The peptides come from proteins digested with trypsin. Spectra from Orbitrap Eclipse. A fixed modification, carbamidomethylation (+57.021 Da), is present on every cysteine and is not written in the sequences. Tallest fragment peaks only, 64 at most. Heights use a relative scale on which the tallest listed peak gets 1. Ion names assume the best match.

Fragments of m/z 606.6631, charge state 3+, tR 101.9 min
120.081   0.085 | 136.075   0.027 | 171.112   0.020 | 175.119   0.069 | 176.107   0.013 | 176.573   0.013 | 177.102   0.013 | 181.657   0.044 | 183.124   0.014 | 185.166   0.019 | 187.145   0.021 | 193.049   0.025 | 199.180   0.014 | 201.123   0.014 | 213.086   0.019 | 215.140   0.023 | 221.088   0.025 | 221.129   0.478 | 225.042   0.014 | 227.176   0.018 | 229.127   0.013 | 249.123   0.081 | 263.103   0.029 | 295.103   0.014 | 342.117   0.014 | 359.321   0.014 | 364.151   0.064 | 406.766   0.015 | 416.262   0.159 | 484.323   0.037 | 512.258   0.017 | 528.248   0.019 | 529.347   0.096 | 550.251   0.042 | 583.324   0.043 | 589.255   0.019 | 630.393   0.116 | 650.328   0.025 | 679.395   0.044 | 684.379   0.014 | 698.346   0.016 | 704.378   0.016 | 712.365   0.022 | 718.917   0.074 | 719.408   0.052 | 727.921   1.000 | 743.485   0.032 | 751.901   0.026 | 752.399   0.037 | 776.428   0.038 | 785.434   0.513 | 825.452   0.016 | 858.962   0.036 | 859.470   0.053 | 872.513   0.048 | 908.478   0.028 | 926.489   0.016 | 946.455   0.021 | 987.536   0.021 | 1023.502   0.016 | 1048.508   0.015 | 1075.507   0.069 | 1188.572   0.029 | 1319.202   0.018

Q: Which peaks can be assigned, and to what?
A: y(1) at 175.119; y(4) at 416.262; y(5) at 529.347; y(6) at 630.393; y(7) at 743.485; y(8) at 872.513; y(12)++ at 679.395; y(13)++ at 727.921; y(14)++ at 785.434; y(15)++ at 858.962; b(2) at 249.123; b(3) at 364.151; b(8) at 946.455; b(9) at 1075.507; y(2)-NH3 at 229.127; y(13)-H2O++ at 718.917; y(13)-NH3++ at 719.408; y(14)-H2O++ at 776.428; a(2) at 221.129; internal-LG at 171.112; internal-LT-CO at 187.145; internal-DP at 213.086; internal-LT at 215.140; internal-FD at 263.103; internal-PTRLD at 583.324; internal-PTRLDE at 712.365; immonium F at 120.081; y(15)++ iso1 at 859.470

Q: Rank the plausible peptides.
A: TFDPTRLDELTLGLAR
P(correct): 99%

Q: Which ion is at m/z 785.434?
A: Identity of m/z 785.434: y(14)++ - the last 14 residues (DPTRLDELTLGLAR), charge 2+.

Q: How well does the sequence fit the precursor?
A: theoretical_mz=606.6634; error=-0.5 ppm.

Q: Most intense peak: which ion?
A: The identity of the m/z 727.921 peak is y(13)++: the last 13 residues (PTRLDELTLGLAR), charge 2+.